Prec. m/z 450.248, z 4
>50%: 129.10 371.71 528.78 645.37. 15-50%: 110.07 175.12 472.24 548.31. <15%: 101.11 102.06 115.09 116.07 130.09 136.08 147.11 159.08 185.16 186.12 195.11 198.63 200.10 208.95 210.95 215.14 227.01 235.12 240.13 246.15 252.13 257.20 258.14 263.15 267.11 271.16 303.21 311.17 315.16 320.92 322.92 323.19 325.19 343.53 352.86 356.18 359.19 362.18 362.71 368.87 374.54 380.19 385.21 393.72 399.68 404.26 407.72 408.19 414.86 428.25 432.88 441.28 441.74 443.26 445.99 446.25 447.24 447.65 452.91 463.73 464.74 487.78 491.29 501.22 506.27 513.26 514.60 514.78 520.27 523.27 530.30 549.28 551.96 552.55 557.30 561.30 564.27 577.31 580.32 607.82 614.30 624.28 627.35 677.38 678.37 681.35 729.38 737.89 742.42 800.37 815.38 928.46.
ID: KKGEPHHELPPGSTKR (99%)
Calculated mass: 1796.9646 Da
Bonds covered: 13 of 15
Observed mass: 1796.963 Da
Residues whose order the peaks leave open: G3-E4, P5-H6
Fragment annotation:
- a(1), 101.11
- imm. E, 102.06
- imm. H, 110.07
- b(2)++, 129.10
- y(1), 175.12
- internal KG, 186.12
- internal PP, 195.11
- internal PH, 235.12
- y(4)++, 246.15
- internal PPG, 252.13
- b(2), 257.20
- internal HE, 267.11
- y(2), 303.21
- b(8)+++, 315.16
- y(6)++, 323.19
- b(9)+++, 352.86
- internal HEL-H2O, 362.18
- y(7)-H2O++, 362.71
- y(7)++, 371.71
- y(10)+++, 374.54
- internal HEL, 380.19
- b(10)+++, 385.21
- y(3), 404.26
- b(7)++, 407.72
- b(4), 443.26
- p-NH3++++, 445.99
- p-NH3++++ isotope, 446.25
- b(8)-NH3++, 463.73
- b(8)++, 472.24
- y(4), 491.29
- internal EPHH, 501.22
- y(14)+++, 514.60
- b(9)-NH3++, 520.27
- b(9)++, 528.78
- y(5)-H2O, 530.30
- y(5), 548.31
- y(15)+++, 557.30
- y(10)++, 561.30
- b(10)++, 577.31
- internal PHHEL, 614.30
- y(6)-H2O, 627.35
- y(6), 645.37
- b(6), 677.38
- y(7), 742.42

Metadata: Organism(s): Homo sapiens. Proteolysis: trypsin. Acquired with HCD fragmentation.